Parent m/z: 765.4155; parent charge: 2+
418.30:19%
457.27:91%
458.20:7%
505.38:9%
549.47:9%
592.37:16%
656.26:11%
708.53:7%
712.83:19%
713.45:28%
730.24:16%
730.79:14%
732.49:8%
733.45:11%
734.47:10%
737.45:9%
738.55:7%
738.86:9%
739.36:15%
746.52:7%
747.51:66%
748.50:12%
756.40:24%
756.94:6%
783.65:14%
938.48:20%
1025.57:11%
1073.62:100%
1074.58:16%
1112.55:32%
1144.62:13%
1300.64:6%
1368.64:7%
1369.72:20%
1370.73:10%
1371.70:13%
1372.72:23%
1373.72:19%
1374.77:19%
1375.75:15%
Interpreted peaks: 457.27: y4 | 938.48: y9 | 1025.57: y10 +S | 1112.55: y11 +S | 418.30: b1 +[TMTpro]-L | 505.38: b2 +S | 592.37: b3 +S | 1073.62: b8 | 1144.62: b9 +A | 656.26: y6-NH3 | 732.49: a5 | 756.40: prec-H2O²⁺ | 458.20: y4 13C | 1074.58: b8 13C
Assignment: [TMTpro]-LSSPAPTDAPNR
Conf.: 90%
Modified residues: a TMTpro tag on the N-terminus
Chemical formula: C59[13C]7H109N17[15N]2O22
Theoretical neutral mass: 1528.8170 Da
Share of listed intensity explained: 49%
Cleavages seen: 5 of 11
Source protein: HTH gntR-type domain-containing protein (KY5_2987, A0A291Q943)
Location: 222-233
Organism: Streptomyces formicae
Neutral mass: 1528.816 Da

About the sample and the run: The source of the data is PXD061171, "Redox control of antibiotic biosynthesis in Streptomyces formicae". In terms of species, the sample is from Streptomyces formicae. Conditions of this sample: material: whole-cell biomass; medium: SFM agar; time: 5 days growth. Digestion of the proteins employed trypsin. The spectra come from Orbitrap Eclipse, and fragmentation was by CID. Fragments were measured at unit resolution, so match them within 0.5 m/z.